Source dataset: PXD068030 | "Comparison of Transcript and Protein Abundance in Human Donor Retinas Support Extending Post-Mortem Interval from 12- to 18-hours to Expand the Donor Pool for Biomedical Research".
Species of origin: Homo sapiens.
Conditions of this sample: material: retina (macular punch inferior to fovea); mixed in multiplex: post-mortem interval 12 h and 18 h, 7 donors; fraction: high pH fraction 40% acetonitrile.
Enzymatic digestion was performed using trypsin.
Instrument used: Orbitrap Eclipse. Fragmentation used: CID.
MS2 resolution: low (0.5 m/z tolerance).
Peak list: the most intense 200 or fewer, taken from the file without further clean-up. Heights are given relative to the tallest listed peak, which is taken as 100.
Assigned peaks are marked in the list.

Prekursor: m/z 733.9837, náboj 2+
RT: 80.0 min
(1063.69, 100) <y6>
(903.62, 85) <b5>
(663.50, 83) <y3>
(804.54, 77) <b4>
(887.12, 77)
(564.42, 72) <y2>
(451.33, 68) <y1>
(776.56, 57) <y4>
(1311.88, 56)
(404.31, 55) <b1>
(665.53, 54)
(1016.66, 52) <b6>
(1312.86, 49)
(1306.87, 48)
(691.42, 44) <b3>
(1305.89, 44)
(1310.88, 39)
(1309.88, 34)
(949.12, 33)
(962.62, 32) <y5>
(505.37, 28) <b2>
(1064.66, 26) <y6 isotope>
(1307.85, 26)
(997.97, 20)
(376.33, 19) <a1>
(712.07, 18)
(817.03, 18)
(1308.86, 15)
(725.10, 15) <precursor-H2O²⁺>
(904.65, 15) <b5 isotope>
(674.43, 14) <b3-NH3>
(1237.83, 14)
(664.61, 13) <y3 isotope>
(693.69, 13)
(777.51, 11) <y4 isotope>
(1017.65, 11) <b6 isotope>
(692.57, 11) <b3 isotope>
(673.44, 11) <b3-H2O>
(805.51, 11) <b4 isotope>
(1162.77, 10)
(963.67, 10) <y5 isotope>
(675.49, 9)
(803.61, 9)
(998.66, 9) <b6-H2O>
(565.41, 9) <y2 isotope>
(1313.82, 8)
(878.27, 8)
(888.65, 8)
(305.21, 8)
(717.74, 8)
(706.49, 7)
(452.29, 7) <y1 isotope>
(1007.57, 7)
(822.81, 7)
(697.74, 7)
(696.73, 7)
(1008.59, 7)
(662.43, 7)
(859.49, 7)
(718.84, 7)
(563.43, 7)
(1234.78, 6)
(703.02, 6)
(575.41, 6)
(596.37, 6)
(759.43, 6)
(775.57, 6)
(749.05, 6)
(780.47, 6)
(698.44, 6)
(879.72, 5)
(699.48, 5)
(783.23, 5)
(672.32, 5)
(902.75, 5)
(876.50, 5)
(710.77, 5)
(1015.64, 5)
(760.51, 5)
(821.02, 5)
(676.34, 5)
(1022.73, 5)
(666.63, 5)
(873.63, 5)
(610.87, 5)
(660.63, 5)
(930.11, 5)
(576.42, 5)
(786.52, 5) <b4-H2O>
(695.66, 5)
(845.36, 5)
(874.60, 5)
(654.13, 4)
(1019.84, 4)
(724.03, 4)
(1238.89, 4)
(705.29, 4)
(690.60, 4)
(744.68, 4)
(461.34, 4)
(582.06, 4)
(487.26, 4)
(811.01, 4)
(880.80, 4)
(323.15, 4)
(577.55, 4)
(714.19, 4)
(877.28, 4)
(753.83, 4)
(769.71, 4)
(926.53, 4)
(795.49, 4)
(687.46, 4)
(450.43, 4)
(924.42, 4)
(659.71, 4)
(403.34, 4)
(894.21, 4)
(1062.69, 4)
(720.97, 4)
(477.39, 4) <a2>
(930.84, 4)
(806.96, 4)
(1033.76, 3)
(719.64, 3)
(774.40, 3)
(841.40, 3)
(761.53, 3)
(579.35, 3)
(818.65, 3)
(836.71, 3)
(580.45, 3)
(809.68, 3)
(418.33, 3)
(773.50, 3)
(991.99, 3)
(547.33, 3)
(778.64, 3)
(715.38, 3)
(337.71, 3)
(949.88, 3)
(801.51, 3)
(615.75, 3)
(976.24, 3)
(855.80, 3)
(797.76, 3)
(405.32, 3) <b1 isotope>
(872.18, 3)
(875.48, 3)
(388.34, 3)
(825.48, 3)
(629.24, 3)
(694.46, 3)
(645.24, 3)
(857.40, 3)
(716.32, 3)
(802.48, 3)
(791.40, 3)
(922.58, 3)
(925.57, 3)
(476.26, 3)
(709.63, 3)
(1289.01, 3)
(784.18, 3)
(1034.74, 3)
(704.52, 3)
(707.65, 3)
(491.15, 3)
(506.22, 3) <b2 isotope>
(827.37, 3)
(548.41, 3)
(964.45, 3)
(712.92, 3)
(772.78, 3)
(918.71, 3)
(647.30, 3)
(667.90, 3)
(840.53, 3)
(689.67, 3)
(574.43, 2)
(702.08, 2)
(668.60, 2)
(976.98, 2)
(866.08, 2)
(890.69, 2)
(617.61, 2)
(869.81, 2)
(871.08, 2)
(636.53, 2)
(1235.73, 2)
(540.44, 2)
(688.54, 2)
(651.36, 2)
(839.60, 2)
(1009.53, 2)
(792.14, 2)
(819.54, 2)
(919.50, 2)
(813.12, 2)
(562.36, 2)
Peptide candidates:
- [TMTpro]-VTWIVLK[TMTpro]	99%
Mods: a TMTpro tag on the N-terminus and a TMTpro tag on K7
Molecular formula: C59[13C]14H121N11[15N]4O15
Calculated mass: 1465.9518 Da
Cleavages seen: 6 of 6
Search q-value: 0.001
Measured neutral mass: 1465.953 Da
Specificity: one end was not made by the enzyme